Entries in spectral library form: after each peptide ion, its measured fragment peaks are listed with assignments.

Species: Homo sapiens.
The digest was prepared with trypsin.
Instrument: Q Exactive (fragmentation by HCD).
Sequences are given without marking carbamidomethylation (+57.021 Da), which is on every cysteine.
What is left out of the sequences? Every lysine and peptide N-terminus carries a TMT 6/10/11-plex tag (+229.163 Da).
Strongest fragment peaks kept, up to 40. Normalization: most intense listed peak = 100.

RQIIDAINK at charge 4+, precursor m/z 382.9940
157.1253 3
193.1416 3
193.6389 1 b(1)++
216.1443 2
230.1699 12 intact tag
243.6707 3
257.6681 4 b(2)++
291.6996 2
300.2129 6
313.2433 1
314.2100 4 b(3)++
344.2489 1
356.7548 7
370.7516 4 b(4)++
376.2754 13 y(1)
379.2652 4
386.2700 1 b(1)
392.2731 9
427.7645 4
428.2655 100 b(5)++
449.7863 4
463.2905 1
463.7841 11 b(6)++
472.2959 2
473.2914 8 y(2)-NH3
490.3182 22 y(2)
497.3021 4 b(2)-NH3
501.2862 3
610.3867 5 b(3)-NH3
627.4142 2 b(3)
698.3995 1
700.4086 1
701.4069 1
838.5001 1 b(5)-NH3
855.5248 5 b(5)
926.5610 1 b(6)
Confidence: confident, 99%

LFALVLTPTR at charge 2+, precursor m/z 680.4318
120.0810 19 F immonium
136.0756 8
154.0863 5
175.1190 38 y(1)
198.0761 9
199.1078 10 int(TP)
230.1702 100 intact tag
248.1810 13
301.1217 10
315.2592 30 a(1)
332.1968 5 int(FAL)
343.2540 46 b(1)
356.1930 29 y(3)-NH3
373.2192 15 y(3)
376.2756 24
409.2917 13
433.2971 8
457.2405 9 y(4)-NH3
462.3279 5 a(2)
474.2377 10
489.3589 5
490.3226 29 b(2)
561.3604 38 b(3)
587.3233 9
646.4517 5 a(4)
658.4176 16
674.4435 56 b(4)
686.4207 8 y(6)
773.5120 48 b(5)
799.5047 8 y(7)
870.5424 15 y(8)
886.5928 21 b(6)
969.6317 4 b(7)-H2O
973.5753 4
1017.6088 38 y(9)
1130.6920 12
1201.7300 22
1202.7317 37
1204.7395 25
1205.7389 37
Confidence: confident, 99%

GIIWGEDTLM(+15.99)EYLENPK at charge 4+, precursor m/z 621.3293
120.0810 18
136.0758 45 Y immonium
159.0918 27 W immonium
230.1702 50 intact tag
237.1676 16 y(2)++
243.1339 13 int(LE)
277.0851 16 int(M(+15.99)E)
287.1915 11 b(1)
372.2812 21 a(2)
373.2262 27
376.2757 100 y(1)
400.2759 45 b(2)
408.7441 12
416.2716 10
473.3287 82 y(2)
477.3236 81
485.3661 10 a(3)
513.3600 60 b(3)
539.3395 19
559.2923 19
563.3392 36
587.3728 14 y(3)
627.4044 10
640.3874 50
676.4235 31
699.4400 19 b(4)
716.4152 11 y(4)
722.3557 20
745.4461 47
756.4604 14 b(5)
763.4553 45
769.4298 31
805.3962 13
816.4828 21
834.4929 69
885.5053 10 b(6)
898.4724 20
914.4217 10
947.5779 16
1000.5302 10 b(7)
Confidence: confident, 99%

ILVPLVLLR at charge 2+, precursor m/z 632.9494
156.1132 6
158.0923 9 y(1)-NH3
175.1189 57 y(1)
183.1492 9 int(PL-CO)
188.1596 7
199.1808 7 int(LL-CO)
211.1442 24 int(PL)
213.1598 5 int(LV)
227.1754 7 int(LL)
230.1701 100 intact tag
271.1762 15 y(2)-NH3
288.2028 7 y(2)
310.2126 35 int(LVP)
315.2593 41 a(1)
326.7334 15
343.2541 62 b(1)
384.2607 10 y(3)-NH3
395.3017 6
401.2873 6 y(3)
423.2966 23 int(LVPL)
428.3441 7 a(2)
432.8084 5
456.3383 75 b(2)
522.3644 6
527.4111 10 a(3)
536.3808 9 int(PLVLL)
555.4067 100 b(3)
693.4664 12 y(6)-NH3
710.4921 52 y(6)
737.5479 5 a(5)
765.5433 55 b(5)
809.5607 23 y(7)
836.6165 6 a(6)
864.6118 27 b(6)
922.6445 59 y(8)
977.6969 9 b(7)
1035.7279 20
1106.7653 38
1107.7651 74
1110.7732 46
Confidence: confident, 99%